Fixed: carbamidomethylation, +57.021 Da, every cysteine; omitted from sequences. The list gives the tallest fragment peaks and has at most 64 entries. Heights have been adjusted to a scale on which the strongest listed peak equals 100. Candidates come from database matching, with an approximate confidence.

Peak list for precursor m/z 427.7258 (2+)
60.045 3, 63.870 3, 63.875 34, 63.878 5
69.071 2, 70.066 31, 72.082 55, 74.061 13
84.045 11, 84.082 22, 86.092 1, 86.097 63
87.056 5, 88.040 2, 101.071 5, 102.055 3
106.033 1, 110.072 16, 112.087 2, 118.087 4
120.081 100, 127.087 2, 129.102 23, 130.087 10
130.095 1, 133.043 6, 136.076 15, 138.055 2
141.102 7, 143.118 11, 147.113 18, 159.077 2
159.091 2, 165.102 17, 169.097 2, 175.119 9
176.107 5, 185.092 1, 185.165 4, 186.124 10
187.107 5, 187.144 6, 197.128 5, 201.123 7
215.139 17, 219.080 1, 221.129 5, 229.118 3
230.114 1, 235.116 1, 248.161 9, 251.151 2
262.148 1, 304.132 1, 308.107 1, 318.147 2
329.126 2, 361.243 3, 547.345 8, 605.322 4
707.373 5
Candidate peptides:
#1 FCSVLTK: 0.60
Ion assignments: 147.113 [y1], 248.161 [y2], 361.243 [y3], 547.345 [y5], 707.373 [y6], 308.107 [b2], 129.102 [y1-H2O], 130.087 [y1-NH3], 169.097 [internal SV-H2O], 187.107 [internal SV], 187.144 [internal LT-CO], 197.128 [internal LT-H2O], 215.139 [internal LT], 60.045 [S immonium], 72.082 [V immonium], 74.061 [T immonium], 84.082 [K-NH3 immonium], 86.097 [L/I immonium], 120.081 [F immonium], 133.043 [C(cam) immonium]

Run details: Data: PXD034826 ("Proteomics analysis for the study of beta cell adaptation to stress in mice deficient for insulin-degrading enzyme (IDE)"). This sample is of Mus musculus origin. Digestion: trypsin. Analysis was carried out on timsTOF. Note that fragments of known charge are reported as if singly charged.